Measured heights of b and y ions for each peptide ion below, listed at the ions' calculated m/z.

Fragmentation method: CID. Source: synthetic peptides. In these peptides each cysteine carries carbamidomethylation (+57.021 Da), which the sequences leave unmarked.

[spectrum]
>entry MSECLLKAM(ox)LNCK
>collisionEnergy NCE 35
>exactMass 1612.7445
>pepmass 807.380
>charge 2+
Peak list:
307.1435 / 200 [y2]
348.1224 / 30 [b3]
376.6751 / 70 [y6++]
421.1864 / 190 [y3]
431.7117 / 10 [b7++]
508.1530 / 90 [b4]
534.2704 / 240 [y4]
540.7480 / 10 [b9++]
621.2371 / 170 [b5]
633.8220 / 480 [y10++]
654.3115 / 50 [b11++]
681.3058 / 330 [y5]
698.3433 / 310 [y11++]
734.3212 / 480 [b6]
741.8593 / 270 [y12++]
752.3430 / 999 [y6]
862.4161 / 160 [b7]
880.4379 / 859 [y7]
933.4532 / 360 [b8]
993.5220 / 609 [y8]
1080.4886 / 190 [b9]
1106.6061 / 220 [y9]
1193.5728 / 230 [b10]
1266.6367 / 100 [y10]
1307.6156 / 190 [b11]
1395.6793 / 20 [y11]
1467.6462 / 60 [b12]
1482.7113 / 10 [y12]

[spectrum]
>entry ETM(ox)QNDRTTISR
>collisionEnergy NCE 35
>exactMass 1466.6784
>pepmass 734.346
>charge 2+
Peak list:
231.0975 / 20 [b2]
262.1510 / 130 [y2]
367.2194 / 410 [y6++]
375.2350 / 90 [y3]
378.1329 / 20 [b3]
424.7329 / 50 [y7++]
476.2827 / 170 [y4]
481.7543 / 20 [y8++]
545.7836 / 130 [y9++]
577.3304 / 719 [y5]
619.3013 / 50 [y10++]
620.2344 / 50 [b5]
669.8251 / 999 [y11++]
848.4584 / 20 [y7]
891.3625 / 40 [b7]
992.4102 / 30 [b8]
1093.4579 / 20 [b9]
1206.5419 / 90 [b10]
1293.5740 / 110 [b11]

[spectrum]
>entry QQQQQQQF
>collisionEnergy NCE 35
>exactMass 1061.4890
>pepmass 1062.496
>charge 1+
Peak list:
385.1830 / 360 [b3]
422.2034 / 140 [y3]
513.2416 / 380 [b4]
550.2620 / 180 [y4]
641.3002 / 500 [b5]
678.3206 / 260 [y5]
769.3588 / 739 [b6]
806.3792 / 360 [y6]
897.4173 / 999 [b7]
934.4377 / 60 [y7]

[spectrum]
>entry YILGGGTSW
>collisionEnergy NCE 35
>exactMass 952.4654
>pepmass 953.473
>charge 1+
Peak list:
292.1292 / 57 [y2]
390.2387 / 34 [b3]
393.1768 / 11 [y3]
447.2602 / 23 [b4]
450.1983 / 23 [y4]
504.2816 / 91 [b5]
507.2198 / 79 [y5]
561.3031 / 159 [b6]
564.2413 / 511 [y6]
662.3508 / 431 [b7]
677.3253 / 999 [y7]
749.3828 / 488 [b8]
790.4094 / 11 [y8]

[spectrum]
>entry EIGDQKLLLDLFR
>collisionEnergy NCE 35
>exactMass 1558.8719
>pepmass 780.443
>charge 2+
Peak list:
243.1339 / 40 [b2]
300.1554 / 20 [b3]
322.1874 / 60 [y2]
415.1823 / 50 [b4]
435.2714 / 839 [y3]
445.2789 / 20 [y7++]
509.3264 / 70 [y8++]
543.2409 / 60 [b5]
550.2984 / 480 [y4]
563.3112 / 20 [b10++]
573.3557 / 360 [y9++]
619.8531 / 40 [b11++]
630.8691 / 110 [y10++]
659.3799 / 569 [y11++]
663.3824 / 549 [y5]
671.3359 / 130 [b6]
693.3874 / 80 [b12++]
715.9219 / 809 [y12++]
776.4665 / 90 [y6]
784.4199 / 20 [b7]
889.5505 / 999 [y7]
897.5040 / 150 [b8]
1010.5881 / 150 [b9]
1017.6455 / 410 [y8]
1125.6150 / 340 [b10]
1145.7041 / 390 [y9]
1238.6991 / 30 [b11]
1260.7311 / 40 [y10]
1317.7526 / 180 [y11]
1385.7675 / 60 [b12]
1430.8365 / 10 [y12]

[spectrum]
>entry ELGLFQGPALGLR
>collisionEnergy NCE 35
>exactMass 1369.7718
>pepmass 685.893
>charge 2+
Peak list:
243.1339 / 30 [b2]
288.2030 / 30 [y2]
300.1554 / 50 [b3]
345.2245 / 430 [y3]
406.2429 / 20 [y8++]
413.2395 / 90 [b4]
458.3085 / 150 [y4]
479.7771 / 170 [y9++]
529.3456 / 50 [y5]
536.3191 / 40 [y10++]
560.3079 / 200 [b5]
564.8298 / 280 [y11++]
621.3719 / 40 [y12++]
626.3984 / 440 [y6]
683.4199 / 30 [y7]
745.3879 / 90 [b7]
811.4785 / 999 [y8]
913.4778 / 30 [b9]
958.5469 / 939 [y9]
1026.5619 / 140 [b10]
1071.6310 / 40 [y10]
1083.5834 / 20 [b11]
1128.6523 / 120 [y11]
1196.6674 / 60 [b12]

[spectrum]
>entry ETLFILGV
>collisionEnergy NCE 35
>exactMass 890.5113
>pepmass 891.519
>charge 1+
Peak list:
344.1816 / 114 [b3]
401.2758 / 62 [y4]
491.2500 / 135 [b4]
548.3442 / 73 [y5]
604.3341 / 603 [b5]
661.4283 / 114 [y6]
717.4182 / 999 [b6]
774.4396 / 458 [b7]

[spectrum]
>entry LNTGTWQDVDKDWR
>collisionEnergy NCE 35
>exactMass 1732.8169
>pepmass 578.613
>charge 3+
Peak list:
228.1343 / 197 [b2]
302.6637 / 33 [y4++]
329.1819 / 65 [b3]
361.1983 / 901 [y2]
409.7114 / 65 [y6++]
467.2249 / 33 [y7++]
476.2252 / 33 [y3]
531.2542 / 33 [y8++]
604.3202 / 16 [y4]
624.2938 / 229 [y9++]
674.8177 / 164 [y10++]
687.3203 / 279 [b12++]
703.3284 / 377 [y11++]
719.3471 / 16 [y5]
753.8522 / 999 [y12++]
810.8737 / 344 [y13++]

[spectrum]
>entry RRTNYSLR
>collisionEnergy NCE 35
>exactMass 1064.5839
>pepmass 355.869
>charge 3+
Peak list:
157.1084 / 80 [b2++]
175.1190 / 569 [y1]
188.1212 / 30 [y3++]
207.6322 / 60 [b3++]
264.6537 / 90 [b4++]
269.6528 / 130 [y4++]
288.2030 / 699 [y2]
313.2095 / 20 [b2]
346.1854 / 160 [b5++]
375.2350 / 999 [y3]
389.7014 / 689 [b6++]
414.2572 / 40 [b3]
446.2434 / 689 [b7++]
455.2487 / 370 [y7++]
528.3001 / 10 [b4]
538.2984 / 210 [y4]
652.3413 / 60 [y5]
753.3890 / 60 [y6]
778.3954 / 20 [b6]

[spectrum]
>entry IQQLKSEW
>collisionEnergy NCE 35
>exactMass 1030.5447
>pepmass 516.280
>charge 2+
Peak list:
205.0972 / 330 [y1]
242.1499 / 420 [b2]
334.1397 / 20 [y2]
370.2085 / 170 [b3]
395.7083 / 20 [y6++]
414.2347 / 50 [b7++]
421.1718 / 50 [y3]
459.7376 / 160 [y7++]
483.2926 / 140 [b4]
549.2667 / 140 [y4]
611.3875 / 60 [b5]
662.3508 / 220 [y5]
698.4196 / 80 [b6]
790.4094 / 999 [y6]
827.4622 / 669 [b7]
918.4680 / 30 [y7]

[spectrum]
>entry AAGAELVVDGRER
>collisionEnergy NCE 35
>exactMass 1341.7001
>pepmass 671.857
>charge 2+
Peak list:
271.1401 / 31 [b4]
304.1616 / 31 [y2]
366.1934 / 15 [y6++]
400.1827 / 77 [b5]
415.7276 / 31 [y7++]
460.2627 / 15 [y3]
472.2696 / 246 [y8++]
513.2667 / 154 [b6]
517.2841 / 999 [y4]
536.7909 / 77 [y9++]
572.3094 / 108 [y10++]
584.8015 / 108 [b12++]
600.8202 / 292 [y11++]
612.3351 / 307 [b7]
632.3110 / 123 [y5]
636.3387 / 154 [y12++]
711.4036 / 92 [b8]
731.3795 / 77 [y6]
826.4305 / 169 [b9]
830.4479 / 46 [y7]
883.4520 / 31 [b10]
943.5320 / 31 [y8]
1039.5531 / 46 [b11]
1168.5957 / 230 [b12]